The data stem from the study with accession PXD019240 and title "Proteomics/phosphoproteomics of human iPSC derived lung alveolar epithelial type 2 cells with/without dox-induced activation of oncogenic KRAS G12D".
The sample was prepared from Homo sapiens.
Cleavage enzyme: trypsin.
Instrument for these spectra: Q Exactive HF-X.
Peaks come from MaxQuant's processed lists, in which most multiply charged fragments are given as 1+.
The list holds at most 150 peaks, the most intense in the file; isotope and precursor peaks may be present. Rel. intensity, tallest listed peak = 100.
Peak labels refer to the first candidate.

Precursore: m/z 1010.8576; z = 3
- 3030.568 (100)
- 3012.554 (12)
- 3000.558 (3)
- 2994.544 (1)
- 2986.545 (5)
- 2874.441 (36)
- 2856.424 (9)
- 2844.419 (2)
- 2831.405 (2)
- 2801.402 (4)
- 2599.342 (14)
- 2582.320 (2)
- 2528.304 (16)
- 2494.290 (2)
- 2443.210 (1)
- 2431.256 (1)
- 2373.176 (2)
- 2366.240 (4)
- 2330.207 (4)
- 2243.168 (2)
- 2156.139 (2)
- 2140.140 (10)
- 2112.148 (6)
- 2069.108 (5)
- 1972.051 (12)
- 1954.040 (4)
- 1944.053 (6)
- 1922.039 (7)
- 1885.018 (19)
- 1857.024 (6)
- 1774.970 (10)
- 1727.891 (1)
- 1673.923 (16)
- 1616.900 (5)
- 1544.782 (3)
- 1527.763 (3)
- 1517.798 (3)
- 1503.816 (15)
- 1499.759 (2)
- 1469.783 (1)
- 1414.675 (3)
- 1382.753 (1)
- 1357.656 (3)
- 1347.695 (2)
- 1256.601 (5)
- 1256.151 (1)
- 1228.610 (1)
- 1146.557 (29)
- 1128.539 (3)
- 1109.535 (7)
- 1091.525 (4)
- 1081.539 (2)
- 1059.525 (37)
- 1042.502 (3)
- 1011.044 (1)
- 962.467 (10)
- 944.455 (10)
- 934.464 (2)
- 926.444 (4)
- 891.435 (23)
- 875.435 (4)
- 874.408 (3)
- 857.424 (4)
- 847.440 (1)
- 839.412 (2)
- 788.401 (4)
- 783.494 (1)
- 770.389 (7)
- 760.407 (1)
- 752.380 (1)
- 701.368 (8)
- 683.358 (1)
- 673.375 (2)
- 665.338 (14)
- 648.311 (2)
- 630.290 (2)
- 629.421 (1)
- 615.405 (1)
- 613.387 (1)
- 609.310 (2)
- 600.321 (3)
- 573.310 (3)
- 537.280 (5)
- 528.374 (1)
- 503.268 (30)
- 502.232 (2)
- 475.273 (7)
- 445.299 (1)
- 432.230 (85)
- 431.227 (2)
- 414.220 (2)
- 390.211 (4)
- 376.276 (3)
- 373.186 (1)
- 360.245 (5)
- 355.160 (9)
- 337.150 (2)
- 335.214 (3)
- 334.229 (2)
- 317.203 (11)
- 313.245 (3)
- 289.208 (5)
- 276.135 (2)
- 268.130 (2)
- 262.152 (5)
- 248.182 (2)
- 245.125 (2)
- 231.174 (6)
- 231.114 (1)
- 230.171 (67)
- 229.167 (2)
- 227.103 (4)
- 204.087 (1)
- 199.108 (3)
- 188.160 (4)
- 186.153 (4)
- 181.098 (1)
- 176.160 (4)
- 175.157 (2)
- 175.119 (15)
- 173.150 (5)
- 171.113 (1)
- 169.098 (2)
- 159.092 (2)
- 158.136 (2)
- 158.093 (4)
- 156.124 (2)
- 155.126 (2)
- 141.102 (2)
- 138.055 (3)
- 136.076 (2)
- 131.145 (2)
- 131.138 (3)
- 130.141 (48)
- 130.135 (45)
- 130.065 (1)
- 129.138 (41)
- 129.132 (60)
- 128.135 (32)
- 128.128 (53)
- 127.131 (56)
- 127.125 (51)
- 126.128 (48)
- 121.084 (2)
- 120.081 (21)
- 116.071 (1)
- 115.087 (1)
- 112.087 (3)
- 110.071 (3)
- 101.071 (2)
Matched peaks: 101.071 (immonium Q) | 112.087 (immonium R-NH3) | 120.081 (immonium F) | 121.084 (immonium F iso1) | 126.128 (reporter) | 127.125 (reporter) | 127.131 (reporter) | 128.128 (reporter) | 128.135 (reporter) | 129.132 (reporter) | 129.138 (reporter) | 130.135 (reporter) | 130.141 (reporter) | 131.138 (reporter) | 131.145 (reporter) | 141.102 (internal AP-CO) | 158.093 (y1-NH3) | 169.098 (internal AP) | 171.113 (internal GL) | 175.119 (y1) | 181.098 (internal PT-H2O) | 199.108 (internal PT) | 227.103 (internal PE) | 230.171 (cleaved tag) | 231.174 (cleaved tag iso1) | 245.125 (y2-NH3) | 262.152 (y2) | 276.135 (internal QF) | 289.208 (a1) | 317.203 (b1) | 337.150 (internal PEQ-H2O) | 355.160 (internal PEQ) | 373.186 (y3-NH3) | 390.211 (y3) | 414.220 (b2-H2O) | 432.230 (b2) | 445.299 (internal K[+229.1629]S) | 475.273 (a3) | 502.232 (internal PEQF) | 503.268 (b3) | 528.374 (internal GLK[+229.1629]) | 537.280 (y4) | 600.321 (b4) | 613.387 (internal K[+229.1629]SPA) | 615.405 (internal GLK[+229.1629]S) | 629.421 (internal TGLK[+229.1629]) | 630.290 (internal PEQFQ) | 648.311 (y5-NH3) | 665.338 (y5) | 673.375 (a5) | 683.358 (b5-H2O) | 701.368 (b5) | 760.407 (a6) | 770.389 (b6-H2O) | 788.401 (b6) | 847.440 (a7) | 857.424 (b7-H2O) | 874.408 (y7-NH3) | 875.435 (b7) | 891.435 (y7) | 934.464 (a8) | 944.455 (b8-H2O) | 962.467 (b8) | 1042.502 (y9-NH3) | 1059.525 (y9) | 1081.539 (a9) | 1091.525 (b9-H2O) | 1109.535 (b9) | 1128.539 (y10-H2O) | 1146.557 (y10) | 1228.610 (a10) | 1256.151 (y21-NH3^2+) | 1256.601 (b10) | 1357.656 (b11) | 1414.675 (b12) | 1499.759 (a13) | 1503.816 (y11) | 1527.763 (b13) | 1616.900 (y12) | 1673.923 (y13) | 1774.970 (y14) | 1857.024 (a14) | 1885.018 (b14) | 1922.039 (y15) | 1944.053 (a15) | 1954.040 (b15-H2O) | 1972.051 (b15) | 2069.108 (b16) | 2112.148 (a17) | 2140.140 (b17) | 2156.139 (y17) | 2243.168 (y18) | 2330.207 (y19) | 2366.240 (b19) | 2431.256 (y20) | 2494.290 (b20) | 2528.304 (y21) | 2582.320 (y22-NH3) | 2599.342 (y22) | 3030.568 (precursor)
Interpretation: [+229.1629]-SDAPTSSSFFTGLK[+229.1629]SPAPEQFQSR (prob. 99%)
PTMs: a TMT 6/10/11-plex tag on the N-terminus and a TMT 6/10/11-plex tag on K14; Molecular formula: C129[13C]8H210N32[15N]2O43; Precursor mass error: +0.3 ppm; Share of listed intensity explained: 88%; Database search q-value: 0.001; Protein: SH3 domain-binding protein 4 (SH3BP4, Q9P0V3); Species: Homo sapiens; Measured neutral mass: 3029.551 Da; Stretches of unproven order: P18-E19